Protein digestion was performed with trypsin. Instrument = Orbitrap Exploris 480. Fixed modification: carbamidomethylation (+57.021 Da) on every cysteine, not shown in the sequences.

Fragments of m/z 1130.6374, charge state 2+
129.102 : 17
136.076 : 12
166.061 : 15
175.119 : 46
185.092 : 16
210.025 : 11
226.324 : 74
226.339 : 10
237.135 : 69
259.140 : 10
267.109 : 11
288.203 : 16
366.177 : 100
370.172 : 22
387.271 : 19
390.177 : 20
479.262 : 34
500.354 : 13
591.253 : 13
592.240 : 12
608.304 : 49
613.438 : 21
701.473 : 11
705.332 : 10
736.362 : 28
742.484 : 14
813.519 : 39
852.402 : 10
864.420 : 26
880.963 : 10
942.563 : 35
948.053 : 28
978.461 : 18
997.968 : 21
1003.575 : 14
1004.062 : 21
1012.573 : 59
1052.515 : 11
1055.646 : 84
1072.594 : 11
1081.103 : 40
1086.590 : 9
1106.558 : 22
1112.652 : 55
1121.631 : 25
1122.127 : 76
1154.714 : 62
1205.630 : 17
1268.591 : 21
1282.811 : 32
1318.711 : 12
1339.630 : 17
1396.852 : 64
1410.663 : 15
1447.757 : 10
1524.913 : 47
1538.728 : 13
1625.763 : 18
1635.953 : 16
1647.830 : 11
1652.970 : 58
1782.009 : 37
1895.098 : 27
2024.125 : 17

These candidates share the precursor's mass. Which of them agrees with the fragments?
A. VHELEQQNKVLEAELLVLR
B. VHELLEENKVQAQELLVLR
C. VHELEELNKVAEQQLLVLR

A, i.e. VHELEQQNKVLEAELLVLR.

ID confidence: confident, 99%
Identified fragments:
m/z 175.119: y1
m/z 288.203: y2
m/z 387.271: y3
m/z 500.354: y4
m/z 613.438: y5
m/z 742.484: y6
m/z 813.519: y7
m/z 942.563: y8
m/z 1055.646: y9
m/z 1154.714: y10
m/z 1282.811: y11
m/z 1396.852: y12
m/z 1524.913: y13
m/z 1652.970: y14
m/z 1782.009: y15
m/z 1895.098: y16
m/z 948.053: y16++
m/z 2024.125: y17
m/z 1012.573: y17++
m/z 1081.103: y18++
m/z 237.135: b2
m/z 366.177: b3
m/z 479.262: b4
m/z 608.304: b5
m/z 736.362: b6
m/z 864.420: b7
m/z 978.461: b8
m/z 1106.558: b9
m/z 1205.630: b10
m/z 1318.711: b11
m/z 1447.757: b12
m/z 1647.830: b14
m/z 880.963: b15++
m/z 1635.953: y14-NH3
m/z 1003.575: y17-H2O++
m/z 1004.062: y17-NH3++
m/z 1072.594: y18-NH3++
m/z 1121.631: prec-H2O++
m/z 1122.127: prec-NH3++
m/z 267.109: internal-HE